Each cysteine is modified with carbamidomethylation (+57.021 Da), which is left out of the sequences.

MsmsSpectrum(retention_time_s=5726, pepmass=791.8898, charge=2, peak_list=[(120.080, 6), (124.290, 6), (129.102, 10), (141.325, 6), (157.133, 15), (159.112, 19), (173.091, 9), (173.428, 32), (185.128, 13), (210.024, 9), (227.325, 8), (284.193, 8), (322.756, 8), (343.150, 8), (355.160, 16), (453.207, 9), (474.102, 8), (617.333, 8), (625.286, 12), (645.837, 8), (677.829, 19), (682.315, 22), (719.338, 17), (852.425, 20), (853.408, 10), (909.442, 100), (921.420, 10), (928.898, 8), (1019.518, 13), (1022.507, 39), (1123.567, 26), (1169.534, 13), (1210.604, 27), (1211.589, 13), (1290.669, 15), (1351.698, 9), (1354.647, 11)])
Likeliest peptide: EAATSTLGGLGFSSER
Chance of being right: 90%
Molecular formula: C66H107N19O26 | Theoretical neutral mass: 1581.7635 Da | Mass error: +1.0 ppm | Backbone bonds with an ion: 7 of 15 | From protein: BCL-6 corepressor (BCOR, Q6W2J9) | Residues whose order the peaks leave open: E1-T4, G9-L10, F12-R16
Peak assignments: 909.442 [y(9)], 1022.507 [y(10)], 1210.604 [y(12)], 1123.567 [y(11)], 682.315 [y(6)], 852.425 [y(8)], 355.160 [b(4)-H2O], 625.286 [y(5)], 173.091 [a(2)], 120.080 [immonium F]

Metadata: The biological material was derived from Homo sapiens. Experimental condition: strain: HEK293T; material: cells; genotype: 3x-FLAG empty vector; treatment: anti-FLAG pull-down; extract: anti-FLAG immunoprecipitation. Cleaved with trypsin. These are HCD spectra acquired on Orbitrap Fusion.